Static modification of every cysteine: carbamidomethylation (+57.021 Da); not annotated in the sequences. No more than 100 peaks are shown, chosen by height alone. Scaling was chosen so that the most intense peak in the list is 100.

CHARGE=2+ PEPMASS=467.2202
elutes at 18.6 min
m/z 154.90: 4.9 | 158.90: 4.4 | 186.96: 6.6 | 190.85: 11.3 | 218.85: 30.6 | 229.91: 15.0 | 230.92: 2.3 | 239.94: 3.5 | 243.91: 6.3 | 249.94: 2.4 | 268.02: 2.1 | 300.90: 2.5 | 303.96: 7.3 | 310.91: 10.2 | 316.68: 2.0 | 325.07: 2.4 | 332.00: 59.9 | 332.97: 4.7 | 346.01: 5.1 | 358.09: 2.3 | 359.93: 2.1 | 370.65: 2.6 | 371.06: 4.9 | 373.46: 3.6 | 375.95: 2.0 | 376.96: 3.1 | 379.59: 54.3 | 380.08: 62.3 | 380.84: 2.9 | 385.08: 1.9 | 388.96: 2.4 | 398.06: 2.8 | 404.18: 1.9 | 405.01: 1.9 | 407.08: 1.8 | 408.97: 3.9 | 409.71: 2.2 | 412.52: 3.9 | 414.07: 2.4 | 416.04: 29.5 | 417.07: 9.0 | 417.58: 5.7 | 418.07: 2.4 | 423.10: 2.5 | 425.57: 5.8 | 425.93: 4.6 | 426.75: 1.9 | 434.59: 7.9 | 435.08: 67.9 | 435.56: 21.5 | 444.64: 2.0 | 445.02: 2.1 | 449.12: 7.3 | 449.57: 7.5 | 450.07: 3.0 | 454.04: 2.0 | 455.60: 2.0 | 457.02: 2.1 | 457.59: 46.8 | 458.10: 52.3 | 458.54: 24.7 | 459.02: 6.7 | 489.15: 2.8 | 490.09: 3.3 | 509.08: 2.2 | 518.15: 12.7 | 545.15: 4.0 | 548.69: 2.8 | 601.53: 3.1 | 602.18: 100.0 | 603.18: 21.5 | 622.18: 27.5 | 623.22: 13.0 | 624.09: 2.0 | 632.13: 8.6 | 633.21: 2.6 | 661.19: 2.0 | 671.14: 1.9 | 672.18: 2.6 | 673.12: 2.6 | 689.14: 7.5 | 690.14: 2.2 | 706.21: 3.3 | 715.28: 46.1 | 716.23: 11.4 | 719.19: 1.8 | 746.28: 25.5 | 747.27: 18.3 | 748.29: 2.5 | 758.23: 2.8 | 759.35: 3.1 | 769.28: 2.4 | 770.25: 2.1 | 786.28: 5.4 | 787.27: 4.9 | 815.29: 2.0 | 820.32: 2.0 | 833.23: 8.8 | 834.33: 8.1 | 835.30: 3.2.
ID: M(ox)AIGEPGDK
Estimated confidence: very strong, 99%
PTMs: oxidation on M1 | Elemental formula: C38H64N10O15S | Theoretical neutral mass: 932.4273 Da | Matched intensity: 39% | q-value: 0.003 | Order not fixed by the main ion series: P6-G7, D8-K9
Fragment ions: 416.04 y4; 545.15 y5; 602.18 y6; 715.28 y7; 786.28 y8; 218.85 b2; 332.00 b3; 518.15 b5; 672.18 b7; 398.06 y4-H2O; 371.06 b4-H2O; 190.85 a2; 458.10 prec-H2O(2+); 417.07 y4+i; 603.18 y6+i; 716.23 y7+i

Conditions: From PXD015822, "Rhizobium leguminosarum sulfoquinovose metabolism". Taxonomy: Rhizobium cf. leguminosarum. Sample details: material: whole cell lysate; treatment: sulfoquinovose. Digestion was done with trypsin. Note that the data were acquired on LTQ Orbitrap Elite with CID fragmentation. Expect fragment mass errors of up to 0.5 m/z.